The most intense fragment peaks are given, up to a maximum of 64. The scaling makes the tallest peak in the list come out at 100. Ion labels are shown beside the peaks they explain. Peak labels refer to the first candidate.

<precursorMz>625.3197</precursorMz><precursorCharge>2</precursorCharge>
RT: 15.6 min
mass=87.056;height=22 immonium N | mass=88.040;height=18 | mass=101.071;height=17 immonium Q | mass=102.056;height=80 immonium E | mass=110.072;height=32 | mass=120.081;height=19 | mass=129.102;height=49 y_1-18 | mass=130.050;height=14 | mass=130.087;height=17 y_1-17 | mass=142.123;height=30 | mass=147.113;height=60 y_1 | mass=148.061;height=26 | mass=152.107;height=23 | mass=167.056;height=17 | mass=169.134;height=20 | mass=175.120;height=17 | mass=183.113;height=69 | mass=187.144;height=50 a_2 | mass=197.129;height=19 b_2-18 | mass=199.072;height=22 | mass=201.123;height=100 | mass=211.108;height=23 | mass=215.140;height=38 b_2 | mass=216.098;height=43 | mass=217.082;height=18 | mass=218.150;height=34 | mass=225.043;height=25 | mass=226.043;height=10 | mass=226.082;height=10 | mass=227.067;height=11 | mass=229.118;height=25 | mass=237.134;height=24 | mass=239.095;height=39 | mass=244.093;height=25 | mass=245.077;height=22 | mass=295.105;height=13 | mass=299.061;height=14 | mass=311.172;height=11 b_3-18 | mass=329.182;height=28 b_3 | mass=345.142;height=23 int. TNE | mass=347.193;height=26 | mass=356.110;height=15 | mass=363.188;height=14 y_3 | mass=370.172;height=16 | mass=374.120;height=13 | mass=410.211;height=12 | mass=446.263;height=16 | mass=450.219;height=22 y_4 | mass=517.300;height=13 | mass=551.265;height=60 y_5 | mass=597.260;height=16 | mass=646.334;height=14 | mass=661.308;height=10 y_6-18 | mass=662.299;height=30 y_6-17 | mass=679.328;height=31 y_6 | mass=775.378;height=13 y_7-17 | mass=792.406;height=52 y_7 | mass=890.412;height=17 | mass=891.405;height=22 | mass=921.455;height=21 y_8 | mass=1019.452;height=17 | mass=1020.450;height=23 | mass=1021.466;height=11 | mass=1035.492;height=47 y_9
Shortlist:
- LTNELQTSSEK [99%]
Modified residues: none; Chemical formula: C51H88N14O22; Theoretical neutral mass: 1248.6198 Da; Matched intensity: 42%; Order not fixed by the main ion series: L1-T2, S9-E10
Looks chimeric with: EVEDEEAVEAK (2+), giving 218.150 y_2, 229.118 b_2, 347.193 y_3, 446.263 y_4, 517.300 y_5, 890.412 y_8, 1019.452 y_9

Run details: The protein sample was treated with trypsin for digestion. Fragmentation used: HCD.